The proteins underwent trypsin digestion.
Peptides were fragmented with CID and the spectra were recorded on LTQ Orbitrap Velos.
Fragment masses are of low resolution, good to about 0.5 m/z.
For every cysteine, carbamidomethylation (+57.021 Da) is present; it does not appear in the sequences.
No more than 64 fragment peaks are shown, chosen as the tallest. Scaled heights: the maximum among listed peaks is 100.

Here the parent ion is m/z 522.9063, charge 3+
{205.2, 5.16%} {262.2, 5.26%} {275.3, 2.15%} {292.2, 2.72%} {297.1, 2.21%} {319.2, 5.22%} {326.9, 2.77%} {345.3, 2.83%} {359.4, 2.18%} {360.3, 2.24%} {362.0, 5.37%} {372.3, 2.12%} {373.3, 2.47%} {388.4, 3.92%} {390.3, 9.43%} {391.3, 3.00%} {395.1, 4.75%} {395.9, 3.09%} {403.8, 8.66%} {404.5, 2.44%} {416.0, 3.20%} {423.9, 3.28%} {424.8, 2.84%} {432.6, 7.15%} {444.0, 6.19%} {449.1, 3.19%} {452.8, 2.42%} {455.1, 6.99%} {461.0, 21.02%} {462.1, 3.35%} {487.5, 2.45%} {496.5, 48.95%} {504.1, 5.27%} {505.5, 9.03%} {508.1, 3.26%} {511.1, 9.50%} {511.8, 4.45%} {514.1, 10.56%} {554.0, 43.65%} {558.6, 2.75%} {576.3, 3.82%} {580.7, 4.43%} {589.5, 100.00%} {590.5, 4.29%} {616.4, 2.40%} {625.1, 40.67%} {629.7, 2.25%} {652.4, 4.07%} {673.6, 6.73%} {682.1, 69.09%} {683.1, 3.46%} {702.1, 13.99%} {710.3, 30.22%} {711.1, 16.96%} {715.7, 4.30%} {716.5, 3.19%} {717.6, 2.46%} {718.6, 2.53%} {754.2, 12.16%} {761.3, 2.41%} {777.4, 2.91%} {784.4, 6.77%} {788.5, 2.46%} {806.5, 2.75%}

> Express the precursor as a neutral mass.
Evaluating 3 × (m/z − 1.00728) gives 1565.697 Da.

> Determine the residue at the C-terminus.
Residue: arginine (R).

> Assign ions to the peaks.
[(652.4, "y5"), (806.5, "y7"), (403.8, "y7^2"), (461.0, "y9^2"), (496.5, "y10^2"), (554.0, "y11^2"), (589.5, "y12^2"), (625.1, "y13^2"), (682.1, "y14^2"), (710.3, "y15^2"), (205.2, "b2"), (319.2, "b3"), (390.3, "b4"), (576.3, "b6"), (391.3, "b4 13C")]

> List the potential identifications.
FGNAADAGGPGPENHR
Probability correct: 0.99

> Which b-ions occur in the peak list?
b2, b3, b4 and b6.

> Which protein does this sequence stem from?
NLP effector protein 10 like (BN1708_015218, A0A0G4M3C5), residues 196 to 211.

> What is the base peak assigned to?
m/z: 589.5 | Ion: y12^2 | Description: the last 12 residues (ADAGGPGPENHR), charge 2+

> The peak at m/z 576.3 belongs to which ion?
m/z 576.3 = b6; the first 6 residues (FGNAAD), charge 1+.